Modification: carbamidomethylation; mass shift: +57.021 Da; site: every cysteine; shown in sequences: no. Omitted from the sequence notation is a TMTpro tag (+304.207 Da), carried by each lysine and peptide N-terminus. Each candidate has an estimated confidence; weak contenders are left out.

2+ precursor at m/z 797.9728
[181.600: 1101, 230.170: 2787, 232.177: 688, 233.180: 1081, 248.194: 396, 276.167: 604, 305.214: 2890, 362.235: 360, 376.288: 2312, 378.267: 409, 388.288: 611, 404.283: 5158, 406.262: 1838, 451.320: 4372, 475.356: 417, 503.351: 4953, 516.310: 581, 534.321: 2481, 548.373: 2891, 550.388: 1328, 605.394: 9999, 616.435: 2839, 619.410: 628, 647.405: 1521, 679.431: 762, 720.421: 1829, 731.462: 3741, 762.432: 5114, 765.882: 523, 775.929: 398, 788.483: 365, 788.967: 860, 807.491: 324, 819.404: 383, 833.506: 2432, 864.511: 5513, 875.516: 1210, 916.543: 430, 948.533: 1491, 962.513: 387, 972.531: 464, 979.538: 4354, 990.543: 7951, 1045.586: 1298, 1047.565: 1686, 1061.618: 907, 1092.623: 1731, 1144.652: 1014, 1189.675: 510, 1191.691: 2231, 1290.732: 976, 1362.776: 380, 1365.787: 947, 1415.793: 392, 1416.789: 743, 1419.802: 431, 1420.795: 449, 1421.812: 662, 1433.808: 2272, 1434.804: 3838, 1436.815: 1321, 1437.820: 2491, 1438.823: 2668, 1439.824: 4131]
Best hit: TQLDLDGPK, 99%
Mods: only the fixed ones; Precursor error: +5.5 ppm; Bonds covered: 8 of 8; Protein: 28 kDa heat- and acid-stable phosphoprotein (Pdap1, Q3UHX2); Neutral mass: 1593.931 Da; Termini: one end was not made by the enzyme
Assignments:
[181.600: 1101 unassigned, 230.170: 2787 unassigned, 232.177: 688 unassigned, 233.180: 1081 unassigned, 248.194: 396 unassigned, 276.167: 604 unassigned, 305.214: 2890 whole tag, 362.235: 360 unassigned, 376.288: 2312 unassigned, 378.267: 409 a(1), 388.288: 611 unassigned, 404.283: 5158 unassigned, 406.262: 1838 b(1), 451.320: 4372 y(1), 475.356: 417 unassigned, 503.351: 4953 unassigned, 516.310: 581 b(2)-H2O, 534.321: 2481 b(2), 548.373: 2891 y(2), 550.388: 1328 unassigned, 605.394: 9999 y(3), 616.435: 2839 unassigned, 619.410: 628 a(3), 647.405: 1521 b(3), 679.431: 762 unassigned, 720.421: 1829 y(4), 731.462: 3741 unassigned, 762.432: 5114 b(4), 765.882: 523 unassigned, 775.929: 398 unassigned, 788.483: 365 unassigned, 788.967: 860 p-H2O²⁺, 807.491: 324 unassigned, 819.404: 383 unassigned, 833.506: 2432 y(5), 864.511: 5513 unassigned, 875.516: 1210 b(5), 916.543: 430 unassigned, 948.533: 1491 y(6), 962.513: 387 unassigned, 972.531: 464 b(6)-H2O, 979.538: 4354 unassigned, 990.543: 7951 b(6), 1045.586: 1298 unassigned, 1047.565: 1686 b(7), 1061.618: 907 y(7), 1092.623: 1731 unassigned, 1144.652: 1014 unassigned, 1189.675: 510 y(8), 1191.691: 2231 unassigned, 1290.732: 976 unassigned, 1362.776: 380 unassigned, 1365.787: 947 unassigned, 1415.793: 392 unassigned, 1416.789: 743 unassigned, 1419.802: 431 unassigned, 1420.795: 449 unassigned, 1421.812: 662 unassigned, 1433.808: 2272 unassigned, 1434.804: 3838 unassigned, 1436.815: 1321 unassigned, 1437.820: 2491 unassigned, 1438.823: 2668 unassigned, 1439.824: 4131 unassigned]

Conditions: Sample source (organism): Mus musculus. Conditions of this sample: multiplex: pooled TMTpro-16plex channels of mixed experimental conditions. Proteolysis: trypsin. The peptide ions were fragmented by HCD; the mass spectrometer was Orbitrap Eclipse.